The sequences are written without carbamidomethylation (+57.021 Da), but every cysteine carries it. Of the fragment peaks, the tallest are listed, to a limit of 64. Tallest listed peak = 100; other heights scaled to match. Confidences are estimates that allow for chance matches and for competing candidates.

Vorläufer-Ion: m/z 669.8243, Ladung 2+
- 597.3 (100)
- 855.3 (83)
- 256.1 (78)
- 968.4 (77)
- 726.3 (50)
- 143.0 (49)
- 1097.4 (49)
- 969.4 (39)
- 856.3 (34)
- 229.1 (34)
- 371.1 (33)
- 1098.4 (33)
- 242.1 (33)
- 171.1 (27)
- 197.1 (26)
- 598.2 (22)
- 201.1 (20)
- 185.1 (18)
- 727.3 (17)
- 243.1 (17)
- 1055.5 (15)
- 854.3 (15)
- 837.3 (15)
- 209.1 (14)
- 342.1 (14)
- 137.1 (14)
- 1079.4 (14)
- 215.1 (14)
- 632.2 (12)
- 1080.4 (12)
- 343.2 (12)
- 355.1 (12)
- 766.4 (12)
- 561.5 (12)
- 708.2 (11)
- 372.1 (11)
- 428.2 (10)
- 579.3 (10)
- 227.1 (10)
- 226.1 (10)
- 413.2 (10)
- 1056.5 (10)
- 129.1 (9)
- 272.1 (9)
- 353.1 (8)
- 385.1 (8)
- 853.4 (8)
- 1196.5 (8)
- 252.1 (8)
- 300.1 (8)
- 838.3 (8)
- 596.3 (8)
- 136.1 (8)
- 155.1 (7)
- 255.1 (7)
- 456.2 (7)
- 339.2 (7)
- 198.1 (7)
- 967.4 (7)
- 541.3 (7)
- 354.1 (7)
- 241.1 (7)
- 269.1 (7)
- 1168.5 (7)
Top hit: AAVELEEPEDAR[+10.0083]
Match confidence: 0.99
Runners-up: none
Mods: a heavy SILAC label on R12; Molecular formula: C49[13C]6H89N11[15N]4O23; Calculated mass: 1337.6338 Da; Matched intensity: 64%; Taxon: Homo sapiens
Matched peaks:
mz,ion
597.3,y5
855.3,y7
256.1,y2
968.4,y8
726.3,y6
143.0,b2
1097.4,y9
969.4,y8 13C
856.3,y7 13C
371.1,y3 or b4
1098.4,y9 13C
242.1,b3
598.2,y5 13C
185.1,y1
727.3,y6 13C
1055.5,a10
837.3,y7-H2O
1079.4,y9-H2O
708.2,y6-H2O
428.2,y7²⁺
353.1,b4-H2O or y3-H2O
1196.5,y10
596.3,b6-NH3
456.2,a5

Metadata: Species of origin: Homo sapiens. Recorded on Orbitrap Fusion. Fragment masses are of low resolution, good to about 0.5 m/z.